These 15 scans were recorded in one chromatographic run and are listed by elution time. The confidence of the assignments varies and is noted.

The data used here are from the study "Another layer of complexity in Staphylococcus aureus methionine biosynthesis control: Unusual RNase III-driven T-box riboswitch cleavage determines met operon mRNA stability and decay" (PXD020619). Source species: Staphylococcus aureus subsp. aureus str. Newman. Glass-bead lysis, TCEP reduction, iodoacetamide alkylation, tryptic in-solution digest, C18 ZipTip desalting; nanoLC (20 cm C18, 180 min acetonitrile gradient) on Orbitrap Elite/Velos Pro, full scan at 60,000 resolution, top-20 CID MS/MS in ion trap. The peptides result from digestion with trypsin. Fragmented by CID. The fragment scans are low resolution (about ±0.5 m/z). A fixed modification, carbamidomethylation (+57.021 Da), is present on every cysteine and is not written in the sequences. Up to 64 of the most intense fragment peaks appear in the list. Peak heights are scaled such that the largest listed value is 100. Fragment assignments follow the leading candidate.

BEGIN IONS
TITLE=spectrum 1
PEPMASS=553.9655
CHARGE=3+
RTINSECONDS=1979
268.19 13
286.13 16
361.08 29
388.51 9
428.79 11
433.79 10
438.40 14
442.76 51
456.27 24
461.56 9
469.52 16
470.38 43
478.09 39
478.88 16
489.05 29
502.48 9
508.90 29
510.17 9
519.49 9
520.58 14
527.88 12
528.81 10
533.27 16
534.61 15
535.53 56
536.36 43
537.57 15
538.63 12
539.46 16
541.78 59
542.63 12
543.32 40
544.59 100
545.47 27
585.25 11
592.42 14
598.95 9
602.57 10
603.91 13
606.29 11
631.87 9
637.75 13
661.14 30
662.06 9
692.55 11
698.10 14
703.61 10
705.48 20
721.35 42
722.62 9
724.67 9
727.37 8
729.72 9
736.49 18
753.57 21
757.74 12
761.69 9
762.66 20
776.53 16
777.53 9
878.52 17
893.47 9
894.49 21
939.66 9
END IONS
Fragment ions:
  442.76 b7 2+
  470.38 y8 2+
  721.35 b6
  478.09 b8 2+
  456.27 y4
  753.57 b13 2+
  705.48 y6
  736.49 y12 2+
  776.53 y7
  286.13 b3-NH3
  592.42 y5
  527.88 y9 2+
  606.29 b5
  939.66 y8
  777.53 y7 M+1
Sequences that fit:
#1 TSNR[Label:13C(6)15N(4)]HDYALK[Label:13C(6)15N(2)]PFGK[Label:13C(6)15N(2)] (confidence 99%)

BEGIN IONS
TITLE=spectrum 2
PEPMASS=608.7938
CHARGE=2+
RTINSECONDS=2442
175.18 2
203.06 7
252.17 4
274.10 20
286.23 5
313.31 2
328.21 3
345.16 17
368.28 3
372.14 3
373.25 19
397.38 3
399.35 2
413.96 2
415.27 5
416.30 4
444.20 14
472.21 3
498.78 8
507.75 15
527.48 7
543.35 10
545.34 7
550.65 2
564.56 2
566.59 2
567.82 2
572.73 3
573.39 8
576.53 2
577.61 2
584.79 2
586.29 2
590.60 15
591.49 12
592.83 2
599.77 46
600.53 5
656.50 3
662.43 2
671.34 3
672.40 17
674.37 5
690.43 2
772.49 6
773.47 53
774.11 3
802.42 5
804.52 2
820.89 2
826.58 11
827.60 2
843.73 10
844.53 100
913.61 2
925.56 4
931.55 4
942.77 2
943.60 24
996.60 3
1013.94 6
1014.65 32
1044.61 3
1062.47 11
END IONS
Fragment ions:
  844.53 y7
  773.47 y6
  599.77 prec-H2O 2+
  1014.65 y9
  943.60 y8
  274.10 b3
  373.25 b4
  672.40 y5
  345.16 a4
  507.75 y9 2+
  444.20 b5
  1062.47 b10
  826.58 y7-H2O
  543.35 y4
  573.39 y10 2+
  545.34 b6
  203.06 b2
  802.42 b8
  674.37 b7
  286.23 y2
  415.27 y3
  931.55 b9
  925.56 y8-H2O
  656.50 b7-H2O
  1044.61 b10-H2O
  996.60 y9-H2O
  397.38 y3-H2O
  175.18 a2
  827.60 y7-H2O M+1
Sequences that fit:
#1 AMAVATEQEMK[Label:13C(6)15N(2)] (confidence 99%)

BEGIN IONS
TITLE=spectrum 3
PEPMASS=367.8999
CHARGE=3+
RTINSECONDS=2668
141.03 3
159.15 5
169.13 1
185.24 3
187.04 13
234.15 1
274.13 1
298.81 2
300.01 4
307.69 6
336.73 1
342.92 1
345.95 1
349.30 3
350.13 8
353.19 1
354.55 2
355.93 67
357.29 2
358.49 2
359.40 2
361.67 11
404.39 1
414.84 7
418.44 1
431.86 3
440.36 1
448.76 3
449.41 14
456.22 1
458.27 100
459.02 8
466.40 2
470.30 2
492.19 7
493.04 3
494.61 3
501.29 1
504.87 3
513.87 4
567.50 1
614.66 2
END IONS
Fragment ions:
  458.27 y8 2+
  449.41 y8-H2O 2+
  187.04 b2
  350.13 b7 2+
  414.84 y7 2+
  307.69 y5 2+
  159.15 a2
  513.87 y9-H2O 2+
Sequences that fit:
#1 GESTIPLIK[Label:13C(6)15N(2)]K[Label:13C(6)15N(2)] (confidence 60%)

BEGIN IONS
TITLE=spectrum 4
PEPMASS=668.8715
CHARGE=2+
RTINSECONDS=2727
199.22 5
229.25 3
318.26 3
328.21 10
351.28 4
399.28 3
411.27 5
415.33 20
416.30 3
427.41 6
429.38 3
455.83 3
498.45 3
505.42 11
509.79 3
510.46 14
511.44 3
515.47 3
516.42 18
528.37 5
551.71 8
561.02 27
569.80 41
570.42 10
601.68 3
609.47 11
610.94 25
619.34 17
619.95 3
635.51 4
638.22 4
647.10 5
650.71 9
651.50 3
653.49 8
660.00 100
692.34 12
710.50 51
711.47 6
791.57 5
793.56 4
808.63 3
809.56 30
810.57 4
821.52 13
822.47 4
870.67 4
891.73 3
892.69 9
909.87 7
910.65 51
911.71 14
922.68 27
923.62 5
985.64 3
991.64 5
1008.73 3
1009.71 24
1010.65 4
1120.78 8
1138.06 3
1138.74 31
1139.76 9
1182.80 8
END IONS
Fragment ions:
  660.00 prec-H2O 2+
  710.50 y6
  910.65 y8
  569.80 y10 2+
  1138.74 y10
  809.56 y7
  561.02 y10-H2O 2+
  922.68 b9
  1009.71 y9
  415.33 y3
  516.42 y4
  619.34 y11 2+
  911.71 y8 M+1
  510.46 b5-H2O or b10 2+
  821.52 b8
  505.42 y9 2+
  609.47 b6-H2O
  328.21 b3
  1139.76 y10 M+1
  892.69 y8-H2O
  1182.80 b11
  653.49 y5
  1120.78 y10-H2O
  711.47 y6 M+1
  427.41 b4
  923.62 b9 M+1
  528.37 b5
  199.22 b2
  791.57 y7-H2O
  635.51 y5-H2O
  793.56 a8
  1010.65 y9 M+1
  822.47 b8 M+1
  810.57 y7 M+1
  498.45 y4-H2O
  399.28 a4
  416.30 y3 M+1
  318.26 y2
  455.83 y8 2+
Sequences that fit:
#1 VVEVTVGHTPYK[Label:13C(6)15N(2)] (confidence 99%)

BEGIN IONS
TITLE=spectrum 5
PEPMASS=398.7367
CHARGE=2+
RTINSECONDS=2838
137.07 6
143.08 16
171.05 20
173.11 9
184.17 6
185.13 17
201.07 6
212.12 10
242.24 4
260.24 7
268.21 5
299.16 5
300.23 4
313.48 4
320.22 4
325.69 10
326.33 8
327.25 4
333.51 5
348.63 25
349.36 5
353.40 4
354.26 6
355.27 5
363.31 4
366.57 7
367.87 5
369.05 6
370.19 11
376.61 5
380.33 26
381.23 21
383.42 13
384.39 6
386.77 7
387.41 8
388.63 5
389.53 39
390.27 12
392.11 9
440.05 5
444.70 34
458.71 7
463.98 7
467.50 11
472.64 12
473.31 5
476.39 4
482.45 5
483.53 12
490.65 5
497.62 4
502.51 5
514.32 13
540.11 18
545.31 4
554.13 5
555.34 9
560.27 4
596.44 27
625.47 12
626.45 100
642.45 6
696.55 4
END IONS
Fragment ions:
  626.45 y6
  389.53 prec-H2O 2+
  171.05 b2
  143.08 a2
  370.19 y7 2+
  555.34 y5
  642.45 b7
  268.21 y2
  242.24 b3
Sequences that fit:
#1 GLADTALK[Label:13C(6)15N(2)] (confidence 99%)

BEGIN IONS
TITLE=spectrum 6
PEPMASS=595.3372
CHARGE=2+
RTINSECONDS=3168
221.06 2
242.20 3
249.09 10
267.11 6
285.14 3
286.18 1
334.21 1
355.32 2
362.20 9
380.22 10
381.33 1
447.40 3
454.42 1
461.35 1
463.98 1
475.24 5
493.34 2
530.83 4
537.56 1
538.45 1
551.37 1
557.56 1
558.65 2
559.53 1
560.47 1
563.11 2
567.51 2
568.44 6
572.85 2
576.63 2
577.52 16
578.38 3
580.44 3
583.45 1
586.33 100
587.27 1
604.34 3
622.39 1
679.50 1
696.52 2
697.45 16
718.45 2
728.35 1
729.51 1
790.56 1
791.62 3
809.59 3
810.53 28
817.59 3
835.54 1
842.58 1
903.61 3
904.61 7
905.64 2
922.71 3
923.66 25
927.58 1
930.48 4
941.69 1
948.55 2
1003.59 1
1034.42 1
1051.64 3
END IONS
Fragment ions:
  586.33 prec-H2O 2+
  810.53 y7
  923.66 y8
  697.45 y6
  380.22 b3
  249.09 b2-H2O
  362.20 b3-H2O
  568.44 y5
  267.11 b2
  475.24 b4-H2O
  530.83 y9 2+
  930.48 b8-H2O
  817.59 b7-H2O
  604.34 b5-H2O
  242.20 y2
  718.45 b6-H2O
  948.55 b8
  381.33 b3 M+1
Sequences that fit:
#1 EHIIENVISK[Label:13C(6)15N(2)] (confidence 99%)

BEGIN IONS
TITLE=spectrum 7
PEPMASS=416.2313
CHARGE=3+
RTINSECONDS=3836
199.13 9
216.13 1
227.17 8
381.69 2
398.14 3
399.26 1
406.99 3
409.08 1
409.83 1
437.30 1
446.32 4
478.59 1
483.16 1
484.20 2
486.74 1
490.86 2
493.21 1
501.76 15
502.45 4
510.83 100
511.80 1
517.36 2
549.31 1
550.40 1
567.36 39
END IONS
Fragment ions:
  510.83 y8 2+
  567.36 y9 2+
  501.76 y8-H2O 2+
  199.13 a2
  227.17 b2
  446.32 y7 2+
Sequences that fit:
#1 ILEELVHNNR[Label:13C(6)15N(4)] (confidence 99%)

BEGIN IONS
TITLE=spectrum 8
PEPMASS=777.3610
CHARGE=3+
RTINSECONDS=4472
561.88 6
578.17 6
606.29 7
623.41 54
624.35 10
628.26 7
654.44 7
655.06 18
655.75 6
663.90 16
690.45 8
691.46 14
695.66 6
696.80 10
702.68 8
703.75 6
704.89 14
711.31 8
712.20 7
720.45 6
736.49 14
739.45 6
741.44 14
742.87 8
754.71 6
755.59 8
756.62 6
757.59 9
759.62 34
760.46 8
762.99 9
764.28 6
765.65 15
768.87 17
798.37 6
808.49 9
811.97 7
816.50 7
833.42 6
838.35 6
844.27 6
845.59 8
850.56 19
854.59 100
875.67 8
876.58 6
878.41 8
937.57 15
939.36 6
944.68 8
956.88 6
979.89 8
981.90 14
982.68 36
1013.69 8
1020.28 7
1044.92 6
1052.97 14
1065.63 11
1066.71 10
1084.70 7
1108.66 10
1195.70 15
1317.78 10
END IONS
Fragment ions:
  854.59 b16 2+
  623.41 y6
  850.56 y8
  691.46 b8-H2O
  1052.97 b20 2+
  736.49 y7
  1317.78 b13
  624.35 y6 M+1
  696.80 y12 2+
  1013.69 y9
  875.67 y16 2+
  838.35 b9
  939.36 b10
Sequences that fit:
#1 TGTGTYGAETYSQYNLPDNAAK[Label:13C(6)15N(2)] (confidence 90%)

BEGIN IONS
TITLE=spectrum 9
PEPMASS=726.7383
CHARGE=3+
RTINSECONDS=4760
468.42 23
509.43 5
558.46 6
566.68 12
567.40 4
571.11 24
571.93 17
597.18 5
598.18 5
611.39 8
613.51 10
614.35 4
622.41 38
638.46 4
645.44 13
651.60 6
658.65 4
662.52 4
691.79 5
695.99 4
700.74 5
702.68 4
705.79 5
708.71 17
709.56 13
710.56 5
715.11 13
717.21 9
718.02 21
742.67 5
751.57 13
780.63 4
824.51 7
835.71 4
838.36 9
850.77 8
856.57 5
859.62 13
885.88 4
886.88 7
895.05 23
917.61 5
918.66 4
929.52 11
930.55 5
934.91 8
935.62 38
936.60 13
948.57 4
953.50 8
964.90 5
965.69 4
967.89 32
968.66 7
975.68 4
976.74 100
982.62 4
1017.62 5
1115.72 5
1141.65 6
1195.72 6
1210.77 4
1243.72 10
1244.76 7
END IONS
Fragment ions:
  976.74 y17 2+
  935.62 y8
  622.41 b11 2+
  468.42 y8 2+
  895.05 y16 2+
  859.62 y15 2+
  936.60 y8 M+1
  751.57 y6
  1243.72 b11
  613.51 b11-H2O 2+
  838.36 y7
  850.77 y15-H2O 2+
  1244.76 b11 M+1
  558.46 b10 2+
  509.43 y4
  917.61 y8-H2O
  1115.72 b10
  948.57 b17 2+
  638.46 y5
  835.71 b15 2+
Sequences that fit:
#1 LIYASETSNK[Label:13C(6)15N(2)]QPSIELLQK[Label:13C(6)15N(2)] (confidence 99%)

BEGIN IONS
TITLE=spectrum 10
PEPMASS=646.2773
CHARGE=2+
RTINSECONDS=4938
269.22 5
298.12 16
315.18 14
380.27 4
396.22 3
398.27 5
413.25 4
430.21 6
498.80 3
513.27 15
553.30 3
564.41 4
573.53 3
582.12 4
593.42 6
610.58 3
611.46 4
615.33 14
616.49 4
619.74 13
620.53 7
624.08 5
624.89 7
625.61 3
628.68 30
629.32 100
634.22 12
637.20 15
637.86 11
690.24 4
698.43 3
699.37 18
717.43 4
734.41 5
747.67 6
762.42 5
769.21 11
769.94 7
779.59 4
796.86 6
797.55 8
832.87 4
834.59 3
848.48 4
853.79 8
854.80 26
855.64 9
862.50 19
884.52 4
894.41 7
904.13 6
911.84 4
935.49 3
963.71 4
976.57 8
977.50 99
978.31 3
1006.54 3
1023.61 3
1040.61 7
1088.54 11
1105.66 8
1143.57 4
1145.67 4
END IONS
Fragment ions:
  977.50 y7
  862.50 y6
  699.37 y5
  298.12 b2-NH3
  513.27 y4
  637.20 prec-H2O 2+
  315.18 b2
  1088.54 y8-NH3
  1105.66 y8
  894.41 b6
  430.21 b3
  593.42 b4
  762.42 b5-NH3
  269.22 y2
  398.27 y3
  380.27 y3-H2O
  413.25 b3-NH3
  553.30 y8 2+
  978.31 y7 M+1
Sequences that fit:
#1 WQDYWDENK[Label:13C(6)15N(2)] (confidence 99%)

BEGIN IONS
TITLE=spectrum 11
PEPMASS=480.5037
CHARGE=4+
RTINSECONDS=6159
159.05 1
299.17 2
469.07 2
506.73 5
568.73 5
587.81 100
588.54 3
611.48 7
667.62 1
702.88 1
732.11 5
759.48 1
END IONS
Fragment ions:
  587.81 y14 3+
  611.48 y15 3+
  506.73 y12 3+
  568.73 y13 3+
  469.07 y11 3+
  299.17 y2
Sequences that fit:
#1 SAGWIAHILEQYK[Label:13C(6)15N(2)]DNR[Label:13C(6)15N(4)] (confidence 90%)

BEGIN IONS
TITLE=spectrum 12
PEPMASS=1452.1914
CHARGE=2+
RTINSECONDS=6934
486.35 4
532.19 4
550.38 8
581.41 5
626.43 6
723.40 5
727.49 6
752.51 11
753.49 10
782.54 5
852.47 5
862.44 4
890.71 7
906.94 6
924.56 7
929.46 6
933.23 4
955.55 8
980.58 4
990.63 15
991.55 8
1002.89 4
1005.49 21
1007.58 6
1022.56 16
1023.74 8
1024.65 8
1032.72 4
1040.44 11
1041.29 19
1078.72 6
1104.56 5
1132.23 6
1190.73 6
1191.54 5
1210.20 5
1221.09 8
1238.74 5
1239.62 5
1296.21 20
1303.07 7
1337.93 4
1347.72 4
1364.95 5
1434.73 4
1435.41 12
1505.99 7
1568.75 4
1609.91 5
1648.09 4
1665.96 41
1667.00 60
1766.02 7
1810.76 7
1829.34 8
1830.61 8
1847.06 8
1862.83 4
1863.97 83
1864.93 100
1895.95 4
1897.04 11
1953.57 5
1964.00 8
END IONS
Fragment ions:
  1864.93 y16 M+1
  1863.97 y16
  1665.96 y14
  1022.56 b11-H2O
  990.63 y7
  752.51 b8-H2O
  1897.04 b20-NH3
  1040.44 b11
  991.55 y7 M+1
  550.38 y4
  1847.06 y16-NH3
  924.56 b10-NH3
  1190.73 y9
  1238.74 b13
  1239.62 b13 M+1
  1191.54 y9 M+1
  1609.91 b17-NH3
  1347.72 y11-NH3
  1895.95 b20-H2O
  1568.75 y13
  486.35 b5
Sequences that fit:
#1 DVVATGVQNGVPTPGFSSSINYYDSYR[Label:13C(6)15N(4)] (confidence 90%)

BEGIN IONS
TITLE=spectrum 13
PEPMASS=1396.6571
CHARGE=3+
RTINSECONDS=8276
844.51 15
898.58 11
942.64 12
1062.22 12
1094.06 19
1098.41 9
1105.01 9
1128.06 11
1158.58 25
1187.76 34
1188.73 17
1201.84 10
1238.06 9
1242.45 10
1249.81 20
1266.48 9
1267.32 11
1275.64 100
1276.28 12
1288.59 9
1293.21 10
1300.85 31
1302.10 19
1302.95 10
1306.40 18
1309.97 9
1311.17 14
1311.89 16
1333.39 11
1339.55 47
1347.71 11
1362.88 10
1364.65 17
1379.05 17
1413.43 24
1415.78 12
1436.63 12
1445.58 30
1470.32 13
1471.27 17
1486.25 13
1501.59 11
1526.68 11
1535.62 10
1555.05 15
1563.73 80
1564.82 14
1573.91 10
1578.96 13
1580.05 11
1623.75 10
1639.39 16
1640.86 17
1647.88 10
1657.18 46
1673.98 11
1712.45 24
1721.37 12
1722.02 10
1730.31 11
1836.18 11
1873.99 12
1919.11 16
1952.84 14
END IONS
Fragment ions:
  1275.64 y22 2+
  1563.73 y28 2+
  1339.55 y24 2+
  1187.76 y10
  1300.85 y11
  1364.65 b12
  1188.73 y10 M+1
  844.51 y7
  1578.96 y13
  1470.32 y26 2+
  1415.78 y12
  1873.99 b17
  1580.05 y13 M+1
  1501.59 b27 2+
Sequences that fit:
#1 AEGFDDIEWGEDFGAPHETAIANHYDLPVFITNYPTK[Label:13C(6)15N(2)] (confidence 90%)

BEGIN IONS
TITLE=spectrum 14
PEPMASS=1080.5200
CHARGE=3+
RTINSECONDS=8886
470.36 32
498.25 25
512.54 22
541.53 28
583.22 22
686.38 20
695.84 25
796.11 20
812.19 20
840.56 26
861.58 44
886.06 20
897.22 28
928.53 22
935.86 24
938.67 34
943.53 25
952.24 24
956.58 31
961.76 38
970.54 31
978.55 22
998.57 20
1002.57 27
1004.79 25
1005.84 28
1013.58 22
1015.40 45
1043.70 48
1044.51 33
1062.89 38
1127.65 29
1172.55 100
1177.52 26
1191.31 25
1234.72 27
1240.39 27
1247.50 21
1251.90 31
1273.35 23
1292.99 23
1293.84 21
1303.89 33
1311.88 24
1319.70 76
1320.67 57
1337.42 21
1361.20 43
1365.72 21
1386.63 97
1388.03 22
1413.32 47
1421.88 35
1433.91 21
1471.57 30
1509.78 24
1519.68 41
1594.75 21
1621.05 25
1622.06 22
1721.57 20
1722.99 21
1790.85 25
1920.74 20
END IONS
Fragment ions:
  1172.55 y10
  1319.70 y11
  1320.67 y11 M+1
  1043.70 y9
  1015.40 b11
  1519.68 y13
  1044.51 y9 M+1
  470.36 y4
  1005.84 y17 2+
  541.53 y5
  498.25 b6-H2O
  952.24 b19-H2O 2+
  928.53 y8
  1365.72 a14
  686.38 b8
  998.57 b11-NH3
Sequences that fit:
#1 GGTTQAGLDTLSQYDLVSIFEDCLNAAVDR[Label:13C(6)15N(4)] (confidence 90%)

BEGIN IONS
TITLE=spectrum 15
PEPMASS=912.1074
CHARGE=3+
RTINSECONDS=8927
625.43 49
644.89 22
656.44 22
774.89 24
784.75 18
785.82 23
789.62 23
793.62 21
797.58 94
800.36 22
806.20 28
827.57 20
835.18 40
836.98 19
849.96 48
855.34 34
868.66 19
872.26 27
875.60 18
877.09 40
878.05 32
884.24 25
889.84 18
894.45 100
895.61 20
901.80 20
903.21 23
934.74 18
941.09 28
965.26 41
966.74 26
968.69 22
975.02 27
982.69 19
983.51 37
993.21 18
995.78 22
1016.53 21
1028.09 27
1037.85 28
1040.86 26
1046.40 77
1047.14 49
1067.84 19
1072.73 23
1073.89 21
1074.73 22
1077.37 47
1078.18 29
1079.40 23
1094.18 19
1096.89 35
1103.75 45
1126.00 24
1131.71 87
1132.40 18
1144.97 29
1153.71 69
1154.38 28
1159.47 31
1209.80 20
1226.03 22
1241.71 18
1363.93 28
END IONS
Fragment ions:
  1046.40 y20 2+
  1153.71 y22 2+
  965.26 y19 2+
  983.51 b19 2+
  806.20 b7
  872.26 y17 2+
  656.44 y6
  968.69 y9
  800.36 y15 2+
  827.57 b16 2+
Sequences that fit:
#1 DAEITIYADGSDESDAIQAISDVLSK[Label:13C(6)15N(2)] (confidence 80%)